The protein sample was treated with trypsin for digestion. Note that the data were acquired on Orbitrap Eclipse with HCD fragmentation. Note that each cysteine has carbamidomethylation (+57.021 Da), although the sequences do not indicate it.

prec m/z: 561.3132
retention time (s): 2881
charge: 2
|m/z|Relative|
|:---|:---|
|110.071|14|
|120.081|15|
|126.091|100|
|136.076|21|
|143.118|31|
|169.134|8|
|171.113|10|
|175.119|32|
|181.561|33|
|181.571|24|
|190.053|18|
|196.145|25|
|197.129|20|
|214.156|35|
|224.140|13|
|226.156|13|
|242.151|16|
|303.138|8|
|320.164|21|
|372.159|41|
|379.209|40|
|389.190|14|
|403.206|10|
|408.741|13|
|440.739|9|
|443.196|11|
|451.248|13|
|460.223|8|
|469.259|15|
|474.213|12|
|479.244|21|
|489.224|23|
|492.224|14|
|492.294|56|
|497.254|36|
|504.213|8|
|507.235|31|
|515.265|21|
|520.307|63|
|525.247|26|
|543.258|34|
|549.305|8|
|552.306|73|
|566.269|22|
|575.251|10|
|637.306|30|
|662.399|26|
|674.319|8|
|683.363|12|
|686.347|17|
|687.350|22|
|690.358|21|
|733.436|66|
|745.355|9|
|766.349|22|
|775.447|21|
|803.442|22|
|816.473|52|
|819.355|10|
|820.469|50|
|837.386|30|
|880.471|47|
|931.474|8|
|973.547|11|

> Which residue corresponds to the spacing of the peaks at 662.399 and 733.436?
Delta = 71.037; match: alanine (A) (residue mass 71.037).

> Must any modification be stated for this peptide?
Yes, oxidation on M3 and acetylation on K5.

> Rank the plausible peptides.
* QIM[+15.9949]AK[+42.0106]LGFR (firm)

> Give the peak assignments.
175.119 y1
379.209 y3
492.294 y4
662.399 y5
733.436 y6
880.471 y7
440.739 y7²⁺
242.151 b2
389.190 b3
460.223 b4
816.473 y7-CH4SO
408.741 y7-CH4SO²⁺
224.140 b2-H2O
372.159 b3-NH3
443.196 b4-NH3
214.156 a2
552.306 precursor-H2O²⁺
120.081 F immonium
126.091 K(ac)-NH3 immonium
143.118 K(ac) immonium

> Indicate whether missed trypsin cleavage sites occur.
It has none.

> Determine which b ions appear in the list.
b2, b3 and b4.